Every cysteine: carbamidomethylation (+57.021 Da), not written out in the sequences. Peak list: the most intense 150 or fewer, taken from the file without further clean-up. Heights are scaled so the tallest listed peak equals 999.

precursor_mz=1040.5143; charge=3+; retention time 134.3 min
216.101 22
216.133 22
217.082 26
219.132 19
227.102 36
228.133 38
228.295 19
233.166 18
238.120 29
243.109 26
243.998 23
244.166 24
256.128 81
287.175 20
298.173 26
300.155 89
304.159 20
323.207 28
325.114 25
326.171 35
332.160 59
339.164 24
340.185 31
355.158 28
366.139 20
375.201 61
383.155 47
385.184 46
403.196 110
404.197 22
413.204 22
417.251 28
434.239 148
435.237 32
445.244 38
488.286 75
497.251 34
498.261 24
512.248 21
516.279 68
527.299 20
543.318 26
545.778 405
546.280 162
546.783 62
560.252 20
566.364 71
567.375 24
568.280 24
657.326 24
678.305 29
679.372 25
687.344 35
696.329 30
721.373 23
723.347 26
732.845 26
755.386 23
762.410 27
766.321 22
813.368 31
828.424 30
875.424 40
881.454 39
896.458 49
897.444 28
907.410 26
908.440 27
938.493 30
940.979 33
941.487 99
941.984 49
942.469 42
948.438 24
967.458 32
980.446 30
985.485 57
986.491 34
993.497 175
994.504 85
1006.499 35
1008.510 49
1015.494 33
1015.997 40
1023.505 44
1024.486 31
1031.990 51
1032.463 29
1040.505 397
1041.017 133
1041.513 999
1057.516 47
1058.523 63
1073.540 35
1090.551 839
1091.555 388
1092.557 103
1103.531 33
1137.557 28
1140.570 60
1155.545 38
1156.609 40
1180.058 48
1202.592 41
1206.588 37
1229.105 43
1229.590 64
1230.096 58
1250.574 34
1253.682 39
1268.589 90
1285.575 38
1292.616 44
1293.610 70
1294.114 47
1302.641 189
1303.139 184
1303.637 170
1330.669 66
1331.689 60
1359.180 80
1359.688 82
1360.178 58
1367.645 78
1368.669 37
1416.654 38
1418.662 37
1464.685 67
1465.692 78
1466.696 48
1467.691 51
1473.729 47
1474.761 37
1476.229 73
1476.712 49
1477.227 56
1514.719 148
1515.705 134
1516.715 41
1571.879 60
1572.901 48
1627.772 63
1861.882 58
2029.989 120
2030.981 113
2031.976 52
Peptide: APSFIFVEDRPAPLDATSDPPSLFDGTTR
How sure: firm, 99%
Chemical formula: C140H211N35O46; Share of listed intensity explained: 51%; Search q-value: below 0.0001; Neutral mass: 3118.521 Da; Stretches of unproven order: A1-P2, E8-D9, R10-A12, P13-D15, A16-T17, S18-D19, S22-L23, F24-D25, G26-R29
Peak annotations: [(434.239, "y(4)"), (696.329, "y(6)"), (896.458, "y(8)"), (993.497, "y(9)"), (497.251, "y(9)^2"), (1090.551, "y(10)"), (545.778, "y(10)^2"), (1292.616, "y(12)"), (1464.685, "y(14)"), (732.845, "y(14)^2"), (1057.516, "y(20)^2"), (1229.105, "y(23)^2"), (1302.641, "y(24)^2"), (1359.180, "y(25)^2"), (1476.229, "y(27)^2"), (256.128, "b(3)"), (403.196, "b(4)"), (516.279, "b(5)"), (762.410, "b(7)"), (1006.499, "b(9)"), (1330.669, "b(12)"), (828.424, "b(15)^2"), (2029.989, "b(19)"), (1015.494, "b(19)^2"), (1073.540, "y(10)-NH3"), (1293.610, "y(24)-H2O^2"), (1467.691, "y(27)-NH3^2"), (238.120, "b(3)-H2O"), (385.184, "b(4)-H2O"), (498.261, "b(5)-H2O"), (657.326, "b(12)-NH3^2"), (1103.531, "b(21)-H2O^2"), (228.133, "a(3)"), (375.201, "a(4)"), (488.286, "a(5)"), (298.173, "internal PSL"), (300.155, "internal LDA"), (326.171, "internal PLD"), (332.160, "internal PSF"), (445.244, "internal PSFI"), (404.197, "b(4)+i"), (546.280, "y(10)^2+i"), (546.783, "y(10)^2+2i"), (994.504, "y(9)+i"), (1015.997, "b(19)^2+i"), (1091.555, "y(10)+i"), (1092.557, "y(10)+2i"), (1294.114, "y(24)-H2O^2+i"), (1303.139, "y(24)^2+i"), (1303.637, "y(24)^2+2i"), (1359.688, "y(25)^2+i"), (1360.178, "y(25)^2+2i"), (1465.692, "y(14)+i"), (1466.696, "y(14)+2i"), (2030.981, "b(19)+i"), (2031.976, "b(19)+2i")]

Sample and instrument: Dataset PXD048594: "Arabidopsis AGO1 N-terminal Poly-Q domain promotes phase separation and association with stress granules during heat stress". Biological source: Arabidopsis thaliana. The sample: material: seedlings, GFP immunoprecipitate. Enzyme: trypsin. Spectra from Q Exactive Plus.